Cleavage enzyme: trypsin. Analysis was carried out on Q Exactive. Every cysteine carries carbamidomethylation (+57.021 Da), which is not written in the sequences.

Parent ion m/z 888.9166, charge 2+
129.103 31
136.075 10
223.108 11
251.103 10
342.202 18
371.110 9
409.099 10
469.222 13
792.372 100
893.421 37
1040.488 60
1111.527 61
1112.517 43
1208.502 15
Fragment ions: y6+ = 792.372 | y9+ = 1111.527 | y8+ = 1040.488 | y7+ = 893.421 | y3+ = 469.222 | a2+ = 223.108 | b2+ = 251.103 | immonium Y = 136.075
Leading candidate: SYSTNLAFTPPEYMR
Posterior probability: 90%
Next best: none close
Elemental formula: C80H117N19O25S
Error: -0.1 ppm
Matched intensity: 71%
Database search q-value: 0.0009
Neutral mass: 1775.819 Da